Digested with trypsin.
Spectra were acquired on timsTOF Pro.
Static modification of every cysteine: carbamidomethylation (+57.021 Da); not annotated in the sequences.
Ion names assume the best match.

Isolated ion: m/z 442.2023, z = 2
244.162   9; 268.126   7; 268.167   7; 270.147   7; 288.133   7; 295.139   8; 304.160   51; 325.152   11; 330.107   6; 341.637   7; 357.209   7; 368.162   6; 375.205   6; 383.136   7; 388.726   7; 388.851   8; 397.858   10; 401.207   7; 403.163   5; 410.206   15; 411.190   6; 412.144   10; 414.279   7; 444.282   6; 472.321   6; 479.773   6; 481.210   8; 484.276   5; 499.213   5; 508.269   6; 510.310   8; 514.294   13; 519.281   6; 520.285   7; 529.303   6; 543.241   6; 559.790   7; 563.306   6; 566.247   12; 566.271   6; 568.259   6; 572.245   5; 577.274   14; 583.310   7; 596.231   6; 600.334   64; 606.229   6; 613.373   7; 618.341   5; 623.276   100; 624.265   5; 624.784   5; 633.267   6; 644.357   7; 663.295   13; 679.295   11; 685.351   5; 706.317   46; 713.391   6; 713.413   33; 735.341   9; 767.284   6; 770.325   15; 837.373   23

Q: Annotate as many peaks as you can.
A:
y2: 304.160
y4: 566.247
y5: 623.276
y6: 770.325
y6-CH4SO: 706.317
p-CH4SO++: 410.206

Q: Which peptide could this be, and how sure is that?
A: {"LM[Oxidation]GFDER": 0.99}

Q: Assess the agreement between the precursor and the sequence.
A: Error in ppm: -0.6 (calculated m/z 442.2026).

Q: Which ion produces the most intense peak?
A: Ion y5 is the peak at m/z 623.276: the last 5 residues (GFDER), charge 1+.

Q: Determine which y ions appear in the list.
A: y2, y4, y5 and y6.

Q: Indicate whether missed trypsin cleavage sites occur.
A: None were missed.